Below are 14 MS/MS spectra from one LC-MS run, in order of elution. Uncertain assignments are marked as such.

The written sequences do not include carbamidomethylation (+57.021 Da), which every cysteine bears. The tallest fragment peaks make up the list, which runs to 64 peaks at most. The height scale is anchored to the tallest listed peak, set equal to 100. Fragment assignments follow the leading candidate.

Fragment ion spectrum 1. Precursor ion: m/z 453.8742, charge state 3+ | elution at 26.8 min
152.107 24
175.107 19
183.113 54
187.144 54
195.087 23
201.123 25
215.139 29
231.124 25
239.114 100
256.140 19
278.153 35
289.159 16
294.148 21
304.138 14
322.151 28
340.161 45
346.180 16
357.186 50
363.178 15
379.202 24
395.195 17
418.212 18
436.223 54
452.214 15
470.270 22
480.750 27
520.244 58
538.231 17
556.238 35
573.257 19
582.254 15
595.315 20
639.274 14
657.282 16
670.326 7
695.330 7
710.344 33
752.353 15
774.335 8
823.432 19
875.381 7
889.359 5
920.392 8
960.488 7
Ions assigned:
y2: 289.16
y3: 418.21
y7: 960.49
y7^2: 480.75
b4: 556.24
b4-H2O: 538.23
Sequences that fit:
1. M(ox)HDREEKENR, 0.30
2. other, 0.70

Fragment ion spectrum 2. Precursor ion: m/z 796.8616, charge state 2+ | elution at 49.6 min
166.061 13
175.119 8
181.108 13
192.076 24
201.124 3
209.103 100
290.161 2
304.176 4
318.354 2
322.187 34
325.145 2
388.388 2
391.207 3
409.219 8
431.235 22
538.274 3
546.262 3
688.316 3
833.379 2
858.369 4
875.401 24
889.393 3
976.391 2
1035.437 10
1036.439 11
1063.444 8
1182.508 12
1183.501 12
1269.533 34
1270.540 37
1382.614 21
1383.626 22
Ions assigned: none made
Sequences that fit: unassigned
Several fragments fit a peptide of similar m/z: AHISFCPTMDQQR, charge 2, m/z 795.86; its peaks: y1 175.12, b2 209.10, b3 322.19, b4 409.22, y3 431.24, y4 546.26, y7 875.40, y8 1035.44, y9 1182.51, y10 1269.53, y11 1382.61

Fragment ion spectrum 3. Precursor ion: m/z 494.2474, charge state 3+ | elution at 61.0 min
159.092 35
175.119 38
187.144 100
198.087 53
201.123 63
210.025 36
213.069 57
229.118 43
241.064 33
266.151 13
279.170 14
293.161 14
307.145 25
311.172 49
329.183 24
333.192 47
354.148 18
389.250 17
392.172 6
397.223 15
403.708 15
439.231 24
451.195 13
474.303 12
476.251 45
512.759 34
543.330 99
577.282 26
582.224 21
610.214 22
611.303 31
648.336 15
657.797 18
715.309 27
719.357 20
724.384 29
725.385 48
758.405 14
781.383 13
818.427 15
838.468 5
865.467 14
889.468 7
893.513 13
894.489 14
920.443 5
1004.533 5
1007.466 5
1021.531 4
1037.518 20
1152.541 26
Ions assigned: none made
Sequences that fit: no peptide assigned

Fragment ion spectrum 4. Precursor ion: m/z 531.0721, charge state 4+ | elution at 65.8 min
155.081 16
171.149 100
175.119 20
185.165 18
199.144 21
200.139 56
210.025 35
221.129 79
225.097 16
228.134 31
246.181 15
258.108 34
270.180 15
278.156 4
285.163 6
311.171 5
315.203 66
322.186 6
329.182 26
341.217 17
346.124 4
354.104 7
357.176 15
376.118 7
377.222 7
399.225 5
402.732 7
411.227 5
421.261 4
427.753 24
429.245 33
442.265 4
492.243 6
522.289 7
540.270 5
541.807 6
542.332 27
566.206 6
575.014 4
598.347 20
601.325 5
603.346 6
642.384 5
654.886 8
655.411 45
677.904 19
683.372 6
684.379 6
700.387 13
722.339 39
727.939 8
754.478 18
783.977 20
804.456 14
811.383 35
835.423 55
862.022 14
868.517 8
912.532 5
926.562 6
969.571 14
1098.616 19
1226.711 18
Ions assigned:
y3: 315.20
y4: 429.25
y5: 542.33
y6: 655.41
y7: 754.48
y8: 868.52
y9: 969.57
y10: 1098.62
y11: 1226.71
y12^2: 677.90
y14^2: 783.98
y16^2: 862.02
y16^3: 575.01
y17^2: 926.56
b2: 199.14
b3: 270.18
b4: 399.23
y2-H2O: 200.14
a2: 171.15
int AEG: 258.11
int VAEG: 357.18
Sequences that fit:
1. VVAEGVLVKKETNVLLNPAK, 0.99
Mass error: +1.1 ppm
Cleavages seen: 14 of 19
Probable second peptide in the scan: NLITEDVMK, charge 2, m/z 531.78; its peaks: b2 228.13, b3 341.22, y3 377.22, b4 442.27, y6 722.34, y7 835.42

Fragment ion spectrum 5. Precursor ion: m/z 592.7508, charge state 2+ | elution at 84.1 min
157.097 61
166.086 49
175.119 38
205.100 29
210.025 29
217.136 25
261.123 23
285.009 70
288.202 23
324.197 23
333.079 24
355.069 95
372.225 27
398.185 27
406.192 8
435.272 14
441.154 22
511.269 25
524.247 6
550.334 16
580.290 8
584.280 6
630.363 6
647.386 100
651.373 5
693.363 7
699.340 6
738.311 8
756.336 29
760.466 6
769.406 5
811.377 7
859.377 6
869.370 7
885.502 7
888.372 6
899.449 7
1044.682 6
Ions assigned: none made
Sequences that fit: unassigned

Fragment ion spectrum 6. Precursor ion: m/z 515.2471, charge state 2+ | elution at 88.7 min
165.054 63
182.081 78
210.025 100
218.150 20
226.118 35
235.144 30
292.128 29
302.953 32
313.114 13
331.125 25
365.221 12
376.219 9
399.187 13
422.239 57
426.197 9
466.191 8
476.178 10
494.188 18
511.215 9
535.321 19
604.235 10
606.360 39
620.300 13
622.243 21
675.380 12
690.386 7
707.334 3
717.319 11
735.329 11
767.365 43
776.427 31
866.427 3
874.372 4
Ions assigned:
y2: 218.15
y3: 365.22
y7: 767.37
y8: 866.43
a2: 235.14
Sequences that fit:
1. YVGETDFAK, 0.75
2. other, 0.25

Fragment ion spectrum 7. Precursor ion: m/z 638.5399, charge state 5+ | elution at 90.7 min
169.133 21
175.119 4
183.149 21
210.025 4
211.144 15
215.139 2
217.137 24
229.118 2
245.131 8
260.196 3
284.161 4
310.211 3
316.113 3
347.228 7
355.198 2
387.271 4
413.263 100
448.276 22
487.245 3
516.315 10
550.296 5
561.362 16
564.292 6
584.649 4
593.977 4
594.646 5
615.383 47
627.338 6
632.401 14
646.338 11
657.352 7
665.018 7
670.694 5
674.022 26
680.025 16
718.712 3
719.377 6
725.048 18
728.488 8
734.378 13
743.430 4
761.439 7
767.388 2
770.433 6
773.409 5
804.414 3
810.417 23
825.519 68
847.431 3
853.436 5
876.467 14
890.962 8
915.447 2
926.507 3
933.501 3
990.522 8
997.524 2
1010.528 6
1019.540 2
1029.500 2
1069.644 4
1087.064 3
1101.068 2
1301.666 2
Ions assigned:
y2: 260.20
y3: 347.23
y4: 448.28
y5: 561.36
y6: 632.40
y7: 761.44
y8: 876.47
y11^2: 627.34
b5: 487.25
b7: 657.35
b8: 770.43
b9: 933.50
b10: 990.52
b11^2: 564.29
b14^2: 773.41
b16^3: 593.98
y7-H2O: 743.43
b19-NH3^2: 1010.53
int DEA: 316.11
Sequences that fit:
1. ARMAGLGLYGHYVRPHVGTYLDEAITSIK, 0.99
Mass error: +1.0 ppm
Cleavages seen: 16 of 28

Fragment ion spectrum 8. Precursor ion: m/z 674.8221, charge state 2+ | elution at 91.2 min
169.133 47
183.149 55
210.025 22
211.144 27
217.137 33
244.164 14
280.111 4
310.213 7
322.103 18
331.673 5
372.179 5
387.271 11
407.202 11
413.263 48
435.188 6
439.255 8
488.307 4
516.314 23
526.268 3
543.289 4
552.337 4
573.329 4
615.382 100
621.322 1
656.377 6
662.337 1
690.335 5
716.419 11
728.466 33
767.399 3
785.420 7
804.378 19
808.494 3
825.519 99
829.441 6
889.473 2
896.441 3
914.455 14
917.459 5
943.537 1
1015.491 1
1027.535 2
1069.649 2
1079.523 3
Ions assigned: none made
Sequences that fit: none found

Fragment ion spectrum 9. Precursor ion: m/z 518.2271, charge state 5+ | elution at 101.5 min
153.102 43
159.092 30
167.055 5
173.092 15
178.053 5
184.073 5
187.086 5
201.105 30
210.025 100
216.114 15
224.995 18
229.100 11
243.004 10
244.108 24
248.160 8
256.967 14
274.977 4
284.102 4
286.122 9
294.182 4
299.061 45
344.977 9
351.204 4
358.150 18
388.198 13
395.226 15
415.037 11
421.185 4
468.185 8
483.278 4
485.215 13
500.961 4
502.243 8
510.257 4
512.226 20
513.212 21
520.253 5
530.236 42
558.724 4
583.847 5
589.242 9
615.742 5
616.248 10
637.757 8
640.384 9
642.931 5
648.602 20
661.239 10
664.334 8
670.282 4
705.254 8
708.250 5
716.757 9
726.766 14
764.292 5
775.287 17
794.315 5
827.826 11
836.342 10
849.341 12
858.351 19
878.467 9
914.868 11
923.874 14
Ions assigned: none made
Sequences that fit: no confident match

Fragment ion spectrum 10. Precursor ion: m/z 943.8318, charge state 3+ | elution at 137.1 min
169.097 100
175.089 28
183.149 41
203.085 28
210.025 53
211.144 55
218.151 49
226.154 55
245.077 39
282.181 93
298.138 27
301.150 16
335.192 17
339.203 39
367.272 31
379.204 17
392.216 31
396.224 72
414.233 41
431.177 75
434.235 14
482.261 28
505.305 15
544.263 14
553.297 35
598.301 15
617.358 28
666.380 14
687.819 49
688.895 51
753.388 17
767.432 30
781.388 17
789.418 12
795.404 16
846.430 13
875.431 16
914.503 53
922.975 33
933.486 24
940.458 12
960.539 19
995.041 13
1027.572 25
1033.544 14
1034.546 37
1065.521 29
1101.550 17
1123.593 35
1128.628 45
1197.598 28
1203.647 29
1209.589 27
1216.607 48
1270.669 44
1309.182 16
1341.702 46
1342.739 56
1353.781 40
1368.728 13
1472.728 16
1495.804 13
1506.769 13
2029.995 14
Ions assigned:
y3: 335.19
y4: 482.26
y5: 553.30
y6: 666.38
y7: 767.43
y8: 914.50
y9: 1027.57
y10: 1128.63
b8: 875.43
b13^2: 687.82
Sequences that fit:
1. SALNDM(ox)KVENANALTITLFTLAFTSK, 0.90
Mass error: +3.7 ppm
Cleavages seen: 10 of 25

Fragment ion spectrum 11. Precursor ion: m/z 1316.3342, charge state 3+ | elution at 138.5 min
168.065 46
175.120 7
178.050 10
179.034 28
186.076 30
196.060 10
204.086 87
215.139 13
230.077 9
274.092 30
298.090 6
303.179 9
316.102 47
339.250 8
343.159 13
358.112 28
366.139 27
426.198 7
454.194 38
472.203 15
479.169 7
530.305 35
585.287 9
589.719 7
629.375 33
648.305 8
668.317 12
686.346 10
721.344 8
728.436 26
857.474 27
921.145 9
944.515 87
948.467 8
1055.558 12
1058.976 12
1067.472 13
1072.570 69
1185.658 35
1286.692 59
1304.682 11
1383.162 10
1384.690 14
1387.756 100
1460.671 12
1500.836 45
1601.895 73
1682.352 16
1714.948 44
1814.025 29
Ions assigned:
y1: 175.12
y2: 303.18
y4: 530.31
y5: 629.38
y6: 728.44
y7: 857.47
y8: 944.52
y9: 1072.57
y10: 1185.66
y11: 1286.69
y12: 1387.76
y13: 1500.84
y14: 1601.90
y15: 1714.95
y16: 1814.03
b4: 472.20
b5: 585.29
b6: 686.35
b13: 1460.67
b19^2: 1067.47
y9-NH3: 1055.56
b4-H2O: 454.19
b6-H2O: 668.32
b19-NH3^2: 1058.98
a2: 215.14
int ND: 230.08
int LND: 343.16
Sequences that fit:
1. ELNDLTAEMEDKADDDSKLVLTITTLQSEVVNLQR, 0.99
Mass error: +2.0 ppm
Cleavages seen: 19 of 34

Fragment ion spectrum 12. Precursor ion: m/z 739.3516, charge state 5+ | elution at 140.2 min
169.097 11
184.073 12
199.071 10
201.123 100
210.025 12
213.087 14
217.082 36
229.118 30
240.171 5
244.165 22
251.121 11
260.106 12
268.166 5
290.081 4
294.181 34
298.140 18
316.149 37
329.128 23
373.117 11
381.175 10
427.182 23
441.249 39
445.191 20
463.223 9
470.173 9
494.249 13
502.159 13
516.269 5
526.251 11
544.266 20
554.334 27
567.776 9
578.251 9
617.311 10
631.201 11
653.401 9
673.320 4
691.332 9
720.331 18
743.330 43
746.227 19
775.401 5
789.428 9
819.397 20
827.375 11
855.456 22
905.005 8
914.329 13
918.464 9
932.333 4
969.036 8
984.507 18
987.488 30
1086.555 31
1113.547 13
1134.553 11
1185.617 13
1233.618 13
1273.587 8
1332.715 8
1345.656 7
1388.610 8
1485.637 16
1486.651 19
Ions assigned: none made
Sequences that fit: no reliable match

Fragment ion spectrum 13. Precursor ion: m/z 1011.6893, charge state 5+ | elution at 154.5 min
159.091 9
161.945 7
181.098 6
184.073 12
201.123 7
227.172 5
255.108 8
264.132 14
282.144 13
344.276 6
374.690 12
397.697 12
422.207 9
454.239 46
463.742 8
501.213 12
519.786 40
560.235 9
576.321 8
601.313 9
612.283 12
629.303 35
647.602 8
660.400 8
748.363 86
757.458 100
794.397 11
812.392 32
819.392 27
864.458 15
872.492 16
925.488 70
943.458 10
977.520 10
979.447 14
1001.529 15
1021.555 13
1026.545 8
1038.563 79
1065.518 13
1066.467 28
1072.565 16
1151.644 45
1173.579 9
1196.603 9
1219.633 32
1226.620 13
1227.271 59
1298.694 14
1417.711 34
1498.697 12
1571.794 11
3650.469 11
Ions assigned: none made
Sequences that fit: none found

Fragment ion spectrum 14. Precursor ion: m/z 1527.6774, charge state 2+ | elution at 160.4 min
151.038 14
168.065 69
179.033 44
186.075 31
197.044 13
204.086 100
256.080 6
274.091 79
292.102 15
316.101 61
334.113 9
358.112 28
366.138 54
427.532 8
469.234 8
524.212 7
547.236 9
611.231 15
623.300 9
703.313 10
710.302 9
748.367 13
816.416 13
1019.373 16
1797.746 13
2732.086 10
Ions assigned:
y4: 524.21
y5: 611.23
y8: 1019.37
b7: 703.31
b8: 816.42
y5-CH4SO: 547.24
b5-H2O: 469.23
Sequences that fit:
1. ASQLSSELDTLITDTMSELNMYSDDM(ox)K, 0.60
2. other, 0.40

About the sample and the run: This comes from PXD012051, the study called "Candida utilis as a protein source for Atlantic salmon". Sample organism: Salmo salar. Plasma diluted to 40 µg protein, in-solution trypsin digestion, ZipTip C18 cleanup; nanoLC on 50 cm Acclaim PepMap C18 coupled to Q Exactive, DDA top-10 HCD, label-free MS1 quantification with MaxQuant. Protease used: trypsin. MS instrument: Q Exactive.